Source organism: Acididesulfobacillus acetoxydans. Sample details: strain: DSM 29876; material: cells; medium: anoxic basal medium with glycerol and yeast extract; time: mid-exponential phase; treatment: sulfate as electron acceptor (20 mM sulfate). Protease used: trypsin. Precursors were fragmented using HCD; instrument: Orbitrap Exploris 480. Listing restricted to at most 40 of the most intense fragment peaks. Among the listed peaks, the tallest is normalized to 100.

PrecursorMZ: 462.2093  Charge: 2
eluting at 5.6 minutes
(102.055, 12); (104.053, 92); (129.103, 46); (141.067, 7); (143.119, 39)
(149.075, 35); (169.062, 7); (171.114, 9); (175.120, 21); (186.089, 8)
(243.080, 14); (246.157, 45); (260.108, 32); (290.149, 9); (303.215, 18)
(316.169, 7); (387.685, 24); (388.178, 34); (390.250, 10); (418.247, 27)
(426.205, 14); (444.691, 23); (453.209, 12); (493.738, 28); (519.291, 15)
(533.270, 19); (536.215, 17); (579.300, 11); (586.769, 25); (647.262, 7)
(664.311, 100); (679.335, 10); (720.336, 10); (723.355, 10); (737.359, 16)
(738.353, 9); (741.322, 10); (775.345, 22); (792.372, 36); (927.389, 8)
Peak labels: y2+ +RK at 303.22 | y3+ +D at 418.25 | y4+ +D at 533.27 | y5+ +M at 664.31 | y6+ +Q at 792.37 | b2+ +MQ at 260.11 | y1-H2O+ at 129.10 | y6-NH3+ at 775.35 | y6-H2O++ at 387.69 | y6-NH3++ at 388.18 | b2-NH3+ at 243.08 | precursor-H2O++ at 453.21 | Imm-M at 104.05
Proposed peptide: MQMDDRK (prob. 99%)
PTMs: none | Chemical formula: C35H62N12O13S2 | Calculated mass: 922.4001 Da | Intensity explained: 53% | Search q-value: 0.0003